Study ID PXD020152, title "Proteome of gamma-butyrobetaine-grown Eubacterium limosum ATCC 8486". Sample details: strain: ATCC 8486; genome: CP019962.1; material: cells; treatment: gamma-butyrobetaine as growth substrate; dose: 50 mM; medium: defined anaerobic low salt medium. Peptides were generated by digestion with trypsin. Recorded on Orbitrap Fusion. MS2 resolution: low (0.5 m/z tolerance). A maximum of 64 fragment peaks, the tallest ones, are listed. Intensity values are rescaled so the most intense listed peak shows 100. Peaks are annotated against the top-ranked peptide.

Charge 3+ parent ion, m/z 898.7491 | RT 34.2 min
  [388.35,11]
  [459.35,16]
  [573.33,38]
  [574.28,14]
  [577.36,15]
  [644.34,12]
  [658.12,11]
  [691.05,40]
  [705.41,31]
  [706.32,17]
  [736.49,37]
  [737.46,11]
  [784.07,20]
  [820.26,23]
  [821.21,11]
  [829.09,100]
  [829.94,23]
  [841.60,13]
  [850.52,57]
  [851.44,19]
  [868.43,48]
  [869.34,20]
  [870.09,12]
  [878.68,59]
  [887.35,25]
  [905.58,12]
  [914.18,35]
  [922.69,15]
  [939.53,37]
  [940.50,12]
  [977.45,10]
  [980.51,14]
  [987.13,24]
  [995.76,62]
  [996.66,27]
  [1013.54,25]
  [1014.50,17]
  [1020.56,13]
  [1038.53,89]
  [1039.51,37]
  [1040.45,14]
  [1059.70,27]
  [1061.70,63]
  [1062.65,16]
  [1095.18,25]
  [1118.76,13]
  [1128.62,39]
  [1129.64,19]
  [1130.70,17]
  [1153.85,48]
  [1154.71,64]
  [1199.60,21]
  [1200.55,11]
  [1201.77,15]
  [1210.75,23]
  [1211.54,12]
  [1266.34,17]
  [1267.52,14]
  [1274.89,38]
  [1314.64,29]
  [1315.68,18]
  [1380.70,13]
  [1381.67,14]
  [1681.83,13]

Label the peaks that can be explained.
y3 +LQK (388.35), y4 +A (459.35), y5 +N (573.33), y6 +Y (736.49), y7 +N (850.52), y8 +Y (1013.54), y9 +D (1128.62), y10 +A (1199.60), y11 +D (1314.64), y11^2 (658.12), y14^2 +DNL (829.09), y15^2 +V (878.68), y16^2 +A (914.18), y17^2 +Y (995.76), y18^2 +Q (1059.70), y19^2 +A (1095.18), b6 (577.36), b7 +Q (705.41), b8 +Y (868.43), b9 +A (939.53), b10 +V (1038.53), b13 +DNL (1380.70), b13^2 (691.05), b15^2 +DA (784.07), b16 +D (1681.83), b16^2 (841.60), b19^2 +YNY (1061.70), b20^2 +N (1118.76), b21^2 +A (1153.85), b22^2 +L (1210.75), b23^2 +Q (1274.89), b10-H2O (1020.56), b22-H2O^2 (1201.77), y5 M+1 (574.28), b7 M+1 (706.32), y6 M+1 (737.46), b8 M+1 (869.34), b9 M+1 (940.50), y8 M+1 (1014.50), b10 M+1 (1039.51), y9 M+1 (1129.64), y10 M+1 (1200.55), y11 M+1 (1315.68), b13 M+1 (1381.67)

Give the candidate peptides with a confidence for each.
FSAEAAQYAVDNLDADYNYNALQK (99%)

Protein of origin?
Putative host cell surface-exposed lipoprotein Ltp-like HTH region domain-containing protein (B2M23_00190, A0AAC9W1L5), residues 143 to 166; number of other genes with the same peptide: 1.

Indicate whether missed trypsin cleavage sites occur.
There are none.